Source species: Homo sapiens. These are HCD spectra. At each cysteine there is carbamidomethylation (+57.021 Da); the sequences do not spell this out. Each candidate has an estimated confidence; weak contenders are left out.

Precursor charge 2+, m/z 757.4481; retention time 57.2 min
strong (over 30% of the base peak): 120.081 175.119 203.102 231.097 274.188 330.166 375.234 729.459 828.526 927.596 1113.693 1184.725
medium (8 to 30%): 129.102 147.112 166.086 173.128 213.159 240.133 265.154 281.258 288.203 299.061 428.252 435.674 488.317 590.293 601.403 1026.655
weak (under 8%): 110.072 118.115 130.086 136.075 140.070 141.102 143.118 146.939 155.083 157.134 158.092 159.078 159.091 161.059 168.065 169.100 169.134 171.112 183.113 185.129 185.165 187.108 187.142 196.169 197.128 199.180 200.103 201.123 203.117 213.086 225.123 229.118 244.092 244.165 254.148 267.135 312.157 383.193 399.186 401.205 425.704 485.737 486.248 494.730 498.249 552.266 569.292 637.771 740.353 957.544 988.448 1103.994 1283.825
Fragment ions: 143.12 is int(VA-CO); 158.09 is y(1)-NH3; 171.11 is int(VA); 173.13 is int(LS-CO); 175.12 is y(1); 183.11 is int(LS-H2O); 187.11 is int(SV); 201.12 is int(LS); 203.10 is a(2); 213.09 is b(2)-H2O; 229.12 is int(EV); 231.10 is b(2); 288.20 is y(2); 312.16 is b(3)-H2O; 330.17 is b(3); 375.23 is y(3); 383.19 is b(4)-H2O; 401.21 is b(4); 488.32 is y(4); 569.29 is b(6)-H2O; 601.40 is y(5); 729.46 is y(6); 828.53 is y(7); 927.60 is y(8); 1026.66 is y(9); 1113.69 is y(10); 1184.73 is y(11)
Proposed sequence: TEVASVVVQLLSIR
How sure: 0.99
Precursor error: -3.9 ppm
Explained intensity: 65%
From protein: Insulin receptor substrate 4 (IRS4, O14654)
Location: 270-283
Organism: Homo sapiens